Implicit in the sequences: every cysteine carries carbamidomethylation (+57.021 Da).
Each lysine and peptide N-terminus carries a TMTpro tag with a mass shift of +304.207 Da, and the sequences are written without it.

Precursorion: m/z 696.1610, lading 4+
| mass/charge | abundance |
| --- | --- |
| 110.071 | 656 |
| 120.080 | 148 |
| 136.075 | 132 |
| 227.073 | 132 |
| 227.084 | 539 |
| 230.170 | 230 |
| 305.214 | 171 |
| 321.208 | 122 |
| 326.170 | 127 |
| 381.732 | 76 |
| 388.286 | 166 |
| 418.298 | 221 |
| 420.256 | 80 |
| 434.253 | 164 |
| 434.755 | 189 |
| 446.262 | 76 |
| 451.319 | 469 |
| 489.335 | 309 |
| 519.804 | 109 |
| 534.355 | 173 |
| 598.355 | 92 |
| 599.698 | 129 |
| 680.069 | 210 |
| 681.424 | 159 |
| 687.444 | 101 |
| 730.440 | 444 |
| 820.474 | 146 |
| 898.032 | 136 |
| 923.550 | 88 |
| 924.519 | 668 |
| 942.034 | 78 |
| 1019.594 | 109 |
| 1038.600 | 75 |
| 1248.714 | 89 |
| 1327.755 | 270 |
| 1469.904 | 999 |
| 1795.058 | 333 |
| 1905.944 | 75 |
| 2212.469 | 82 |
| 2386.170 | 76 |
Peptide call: IAPSGHGLKPLDIEFM(+15.99)K
Confidence: 99%
Monoisotopic mass: 2780.6080 Da; Precursor error: +2.5 ppm; Intensity explained: 64%; Bonds covered: 9 of 16; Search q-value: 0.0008; Neutral mass: 2780.615 Da; Residues the ladder does not order: P3-G5, L8-K9, P10-D12, I13-F15
Peak annotations:
b9 1469.904
b7 924.519
immonium H 110.071
y1 451.319
b5 730.440
b12 1795.058
b2 489.335
b1 418.298
y2-CH4SO 534.355
cleaved tag 305.214
b6++ 434.253
y3-CH4SO 681.424
immonium F 120.080
b12++ 898.032
int(PLD) 326.170
b8-H2O 1019.594
y2 598.355
y8-CH4SO 1248.714
y5-CH4SO 923.550

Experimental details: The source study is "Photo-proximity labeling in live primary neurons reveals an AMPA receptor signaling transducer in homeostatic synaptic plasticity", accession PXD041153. Sample species: Rattus norvegicus. Sample details: material: primary neurons. Cleaved with trypsin. Note that the instrument was Orbitrap Exploris 480. Multiply charged fragments may be listed at their singly charged m/z, since the data were charge-deconvoluted.